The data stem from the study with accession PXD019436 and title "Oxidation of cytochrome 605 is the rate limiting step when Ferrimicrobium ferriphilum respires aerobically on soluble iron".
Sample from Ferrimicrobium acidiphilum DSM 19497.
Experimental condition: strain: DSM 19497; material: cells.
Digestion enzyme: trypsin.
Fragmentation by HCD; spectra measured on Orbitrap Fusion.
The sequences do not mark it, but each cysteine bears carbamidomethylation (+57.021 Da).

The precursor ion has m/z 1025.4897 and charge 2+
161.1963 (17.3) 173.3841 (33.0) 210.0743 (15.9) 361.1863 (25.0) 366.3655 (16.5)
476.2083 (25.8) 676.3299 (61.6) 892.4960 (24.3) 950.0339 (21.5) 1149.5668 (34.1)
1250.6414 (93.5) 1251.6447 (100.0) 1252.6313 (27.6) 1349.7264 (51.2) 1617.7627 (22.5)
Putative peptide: AAEEGDQVTFNVITVDGER (prob. 90%)
Elemental formula: C86H136N24O34
Calculated mass: 2048.9651 Da
Share of listed intensity explained: 63%
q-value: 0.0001
Source protein: Trigger factor (tig, A0A0D8FY46)
Position in protein: 159-177
Neutral mass: 2048.965 Da
Residues whose order the peaks leave open: A1-Q7, T9-I13, T14-V15, G17-R19
Identified fragments:
161.1963 (17.3) [unknown] 173.3841 (33.0) [unknown] 210.0743 (15.9) [unknown] 361.1863 (25.0) [y3] 366.3655 (16.5) [unknown]
476.2083 (25.8) [y4] 676.3299 (61.6) [y6] 892.4960 (24.3) [unknown] 950.0339 (21.5) [unknown] 1149.5668 (34.1) [unknown]
1250.6414 (93.5) [y11] 1251.6447 (100.0) [y11 isotope] 1252.6313 (27.6) [unknown] 1349.7264 (51.2) [y12] 1617.7627 (22.5) [unknown]